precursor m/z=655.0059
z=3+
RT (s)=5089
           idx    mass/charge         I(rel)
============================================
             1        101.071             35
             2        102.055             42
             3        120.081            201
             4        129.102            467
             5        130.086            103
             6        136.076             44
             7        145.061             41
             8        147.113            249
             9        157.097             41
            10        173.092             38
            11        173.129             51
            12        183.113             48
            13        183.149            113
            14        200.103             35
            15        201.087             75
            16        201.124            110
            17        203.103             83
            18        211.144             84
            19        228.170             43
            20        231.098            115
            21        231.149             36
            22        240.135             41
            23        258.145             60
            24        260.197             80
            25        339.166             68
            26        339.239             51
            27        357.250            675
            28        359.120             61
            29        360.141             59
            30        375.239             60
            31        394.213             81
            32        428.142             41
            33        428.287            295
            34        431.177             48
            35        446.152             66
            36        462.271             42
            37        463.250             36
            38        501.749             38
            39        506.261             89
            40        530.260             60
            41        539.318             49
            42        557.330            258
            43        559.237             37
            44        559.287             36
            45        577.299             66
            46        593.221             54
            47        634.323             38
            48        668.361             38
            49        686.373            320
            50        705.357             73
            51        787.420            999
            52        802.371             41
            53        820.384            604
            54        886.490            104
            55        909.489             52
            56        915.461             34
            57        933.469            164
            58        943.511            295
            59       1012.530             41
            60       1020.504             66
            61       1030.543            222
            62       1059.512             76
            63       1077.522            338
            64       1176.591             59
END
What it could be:
- KVFSN(deam)GADLSGVTEEAPLK (confidence 99%)
Chemical formula: C86H139N21O31; Intensity explained: 92%; Source protein: Alpha-1-antitrypsin (SERPINA1, P01009); Species: Homo sapiens; Observed mass: 1961.996 Da; Residues whose order the peaks leave open: K1-V2
Explained peaks:
| m/z | ion |
|---|---|
| 102.055 | imm(E) |
| 120.081 | imm(F) |
| 129.102 | y1-H2O |
| 130.086 | y1-NH3 |
| 145.061 | int SG |
| 147.113 | y1 |
| 157.097 | int GV |
| 173.092 | int EA-CO |
| 173.129 | int LS-CO |
| 183.113 | int LS-H2O |
| 201.087 | int EA |
| 201.124 | int LS |
| 203.103 | int TE-CO |
| 211.144 | b2-NH3 |
| 228.170 | b2 |
| 231.098 | int TE |
| 240.135 | int LSG-H2O |
| 258.145 | int LSG |
| 260.197 | y2 |
| 339.239 | y3-H2O |
| 357.250 | y3 |
| 359.120 | int N(deam)GAD |
| 360.141 | int TEE |
| 375.239 | b3 |
| 394.213 | y7²⁺ |
| 428.287 | y4 |
| 431.177 | int TEEA |
| 462.271 | b4 |
| 463.250 | y9-H2O²⁺ |
| 501.749 | b10-H2O²⁺ |
| 530.260 | b11-H2O²⁺ |
| 539.318 | y5-H2O |
| 557.330 | y5 |
| 559.287 | b5-H2O |
| 577.299 | b5 |
| 634.323 | b6 |
| 668.361 | y6-H2O |
| 686.373 | y6 |
| 705.357 | b7 |
| 787.420 | y7 |
| 802.371 | b8-H2O |
| 820.384 | b8 |
| 886.490 | y8 |
| 915.461 | b9-H2O |
| 933.469 | b9 |
| 943.511 | y9 |
| 1012.530 | y10-H2O |
| 1020.504 | b10 |
| 1030.543 | y10 |
| 1059.512 | b11-H2O |
| 1077.522 | b11 |
| 1176.591 | b12 |

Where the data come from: Sample source (organism): Homo sapiens. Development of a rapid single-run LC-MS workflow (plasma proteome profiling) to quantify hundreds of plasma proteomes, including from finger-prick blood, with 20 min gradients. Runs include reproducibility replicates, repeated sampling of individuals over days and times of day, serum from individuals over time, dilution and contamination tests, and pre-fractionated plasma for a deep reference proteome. Note that fragmentation was by HCD.